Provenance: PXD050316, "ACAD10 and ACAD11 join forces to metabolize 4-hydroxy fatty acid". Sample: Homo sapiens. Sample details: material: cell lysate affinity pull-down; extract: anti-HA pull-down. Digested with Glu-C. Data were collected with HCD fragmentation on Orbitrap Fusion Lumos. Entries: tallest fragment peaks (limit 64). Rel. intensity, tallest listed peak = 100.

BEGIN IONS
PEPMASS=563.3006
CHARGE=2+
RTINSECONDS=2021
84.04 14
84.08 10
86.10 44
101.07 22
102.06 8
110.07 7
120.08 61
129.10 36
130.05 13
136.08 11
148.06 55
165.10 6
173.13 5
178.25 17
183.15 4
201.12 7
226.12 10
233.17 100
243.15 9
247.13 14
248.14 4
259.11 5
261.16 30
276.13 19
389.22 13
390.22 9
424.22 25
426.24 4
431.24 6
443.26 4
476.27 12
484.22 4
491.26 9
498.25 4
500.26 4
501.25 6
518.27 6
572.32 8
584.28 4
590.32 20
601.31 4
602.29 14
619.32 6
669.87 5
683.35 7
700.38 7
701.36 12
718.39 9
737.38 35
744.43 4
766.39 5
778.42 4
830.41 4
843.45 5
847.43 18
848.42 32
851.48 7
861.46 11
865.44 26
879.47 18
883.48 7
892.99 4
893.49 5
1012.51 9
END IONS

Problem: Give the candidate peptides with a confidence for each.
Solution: LFQFNKTVE (confidence 99%)

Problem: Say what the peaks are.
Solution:
ion	m/z
imm E-H2O	84.04
imm K-NH3	84.08
imm L/I	86.10
imm Q	101.07
imm E	102.06
imm F	120.08
y(1)-H2O	130.05
y(1)	148.06
int TV-CO	173.13
int TV	201.12
a(2)	233.17
int NK	243.15
y(2)	247.13
int FQ-CO	248.14
b(2)	261.16
int FQ	276.13
b(3)	389.22
int FNK	390.22
y(7)-H2O 2+	424.22
b(7)-H2O 2+	431.24
int NKTV	443.26
y(4)	476.27
int FNKT	491.26
y(8)-NH3 2+	498.25
b(4)-H2O	518.27
y(5)	590.32
y(6)	737.38
b(6)	778.42
y(7)-H2O	847.43
y(7)-NH3	848.42
a(7)	851.48
b(7)-H2O	861.46
y(7)	865.44
b(7)	879.47
y(8)	1012.51

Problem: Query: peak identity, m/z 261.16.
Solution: The m/z 261.16 peak is b(2), meaning the first 2 residues (LF), charge 1+.

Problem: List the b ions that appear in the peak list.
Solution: b2, b3, b6 and b7.

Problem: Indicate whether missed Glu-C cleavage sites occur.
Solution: None.

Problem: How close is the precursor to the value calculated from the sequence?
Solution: The theoretical m/z is 563.3006, which gives an error of 0.0 ppm.